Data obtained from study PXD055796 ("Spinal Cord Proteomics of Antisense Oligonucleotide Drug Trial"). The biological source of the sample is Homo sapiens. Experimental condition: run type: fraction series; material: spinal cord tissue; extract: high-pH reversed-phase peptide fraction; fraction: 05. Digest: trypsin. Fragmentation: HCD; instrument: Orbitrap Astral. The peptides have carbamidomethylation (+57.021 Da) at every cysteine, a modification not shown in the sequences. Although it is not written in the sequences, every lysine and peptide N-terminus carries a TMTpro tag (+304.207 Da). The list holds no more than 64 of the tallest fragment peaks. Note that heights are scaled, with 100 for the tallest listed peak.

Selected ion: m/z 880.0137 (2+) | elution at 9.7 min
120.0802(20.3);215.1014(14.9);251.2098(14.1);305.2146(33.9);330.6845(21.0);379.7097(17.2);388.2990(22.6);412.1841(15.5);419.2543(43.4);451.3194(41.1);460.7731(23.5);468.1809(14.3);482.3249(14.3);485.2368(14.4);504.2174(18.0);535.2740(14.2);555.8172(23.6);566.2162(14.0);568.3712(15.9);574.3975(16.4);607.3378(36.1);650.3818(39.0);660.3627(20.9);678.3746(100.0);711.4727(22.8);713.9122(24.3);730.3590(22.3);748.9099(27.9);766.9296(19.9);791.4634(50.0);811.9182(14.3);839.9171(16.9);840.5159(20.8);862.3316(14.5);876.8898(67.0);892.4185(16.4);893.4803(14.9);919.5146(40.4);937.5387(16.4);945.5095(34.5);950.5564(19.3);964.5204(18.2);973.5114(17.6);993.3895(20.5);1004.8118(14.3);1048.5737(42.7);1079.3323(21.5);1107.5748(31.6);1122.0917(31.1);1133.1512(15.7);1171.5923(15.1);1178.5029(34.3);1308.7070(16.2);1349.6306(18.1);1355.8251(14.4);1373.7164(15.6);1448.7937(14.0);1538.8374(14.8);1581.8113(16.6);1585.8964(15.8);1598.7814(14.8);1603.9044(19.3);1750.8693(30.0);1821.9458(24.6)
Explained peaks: 451.3194 is y1 +K | 711.4727 is y3 +LF | 840.5159 is y4 +E | 419.2543 is b1 +N | 607.3378 is b3 +ST | 678.3746 is b4 +A | 791.4634 is b5 +I | 919.5146 is b6 +Q | 1048.5737 is b7 +E | 1308.7070 is b9 +LF | 950.5564 is y5-H2O | 660.3627 is b4-H2O | 650.3818 is a4 | 120.0802 is imm F | 305.2146 is intact tag
ID: NSTAIQELFK (0.99)
Modified residues: only the fixed ones | Molecular formula: C67[13C]14H133N15[15N]4O23 | Precursor error: -2.5 ppm | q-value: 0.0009 | Cleavage: one end was not made by the enzyme | Residues the ladder does not order: S2-T3, L8-F9